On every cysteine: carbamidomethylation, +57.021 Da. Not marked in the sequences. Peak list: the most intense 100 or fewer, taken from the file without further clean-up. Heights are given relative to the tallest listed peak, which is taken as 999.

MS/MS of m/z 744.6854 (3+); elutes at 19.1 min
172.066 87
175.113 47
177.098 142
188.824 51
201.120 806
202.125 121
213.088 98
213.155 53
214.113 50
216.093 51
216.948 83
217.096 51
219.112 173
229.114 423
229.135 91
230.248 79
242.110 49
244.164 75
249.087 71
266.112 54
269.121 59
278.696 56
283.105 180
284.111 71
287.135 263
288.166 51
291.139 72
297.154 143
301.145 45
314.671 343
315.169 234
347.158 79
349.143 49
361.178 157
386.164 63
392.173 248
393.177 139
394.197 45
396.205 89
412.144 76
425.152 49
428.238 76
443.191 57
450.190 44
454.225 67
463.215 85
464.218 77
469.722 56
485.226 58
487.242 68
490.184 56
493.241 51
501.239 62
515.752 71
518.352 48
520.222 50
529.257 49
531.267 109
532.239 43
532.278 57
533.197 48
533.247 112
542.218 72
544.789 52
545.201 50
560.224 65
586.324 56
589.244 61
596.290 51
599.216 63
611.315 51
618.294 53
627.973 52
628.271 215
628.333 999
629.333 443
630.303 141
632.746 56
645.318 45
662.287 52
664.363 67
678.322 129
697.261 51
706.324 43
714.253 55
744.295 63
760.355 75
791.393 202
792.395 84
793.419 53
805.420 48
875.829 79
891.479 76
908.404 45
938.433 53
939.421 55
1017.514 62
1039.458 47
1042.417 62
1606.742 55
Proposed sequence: DLYANTVLSGGTTM(ox)YPGIADR isolated at M+1 (90%)
Mods: oxidation on M14
Intensity explained: 57%
Bond coverage: 11 of 20
Marked peaks:
ion	m/z
y1	175.113
y3	361.178
y5	531.267
y6	628.333
y6 2+	314.671
y7	791.393
y7 2+	396.205
y8	938.433
y8 2+	469.722
y9	1039.458
y9 2+	520.222
b2	229.114
b3	392.173
b4	463.215
b6	678.322
y6-NH3	611.315
y13-H2O 2+	662.287
b5-NH3	560.224
b7-NH3	760.355
b10-NH3	1017.514
a2	201.120
int(VL)	213.155
int(NT)	216.093
int(TM(ox))	249.087
int(ANT-H2O)	269.121
int(ANT)	287.135
int(YAN)	349.143
int(TM(ox)Y)	412.144
int(YANT)	450.190
int(PGIAD)	454.225
a2 isotope	202.125
y6 2+ isotope	315.169
b3 isotope	393.177
y5 isotope	532.278
y6 isotope	629.333
y7 isotope	792.395
y8 isotope	939.421

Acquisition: The study tests whether shrimp oil, a shrimp by-product rich in astaxanthin and n-3 polyunsaturated fatty acids, reduces white matter lesions, neuroinflammation and cognitive deficits in a rat model of chronic cerebral hypoperfusion. Rat brain proteomes from groups coded S, V, P, R and three dose groups (0.25A, 0.5A, 1A) were analysed by shotgun proteomics, some with repeat injections. Experimental condition: organism: Rattus norvegicus; material: brain; group: 1A. The digest was prepared with trypsin.